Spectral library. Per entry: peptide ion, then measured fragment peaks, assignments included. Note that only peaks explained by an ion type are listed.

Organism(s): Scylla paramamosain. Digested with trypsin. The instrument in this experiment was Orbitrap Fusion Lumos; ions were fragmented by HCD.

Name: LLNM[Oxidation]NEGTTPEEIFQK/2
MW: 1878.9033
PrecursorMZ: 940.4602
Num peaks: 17
101.0710 185 imm(Q)
102.0550 141 imm(E)
120.0808 999 imm(F)
129.1022 581 y1-H2O
130.0862 234 y1-NH3
147.1127 287 y1
199.1803 674 a2
227.1753 399 b2
257.1607 410 y2-H2O
258.1447 584 y2-NH3
275.1714 209 y2
341.2184 304 b3
422.2396 699 y3
535.3232 250 y4
664.3652 185 y5
890.4601 556 y7
991.5125 135 y8
How sure: 0.99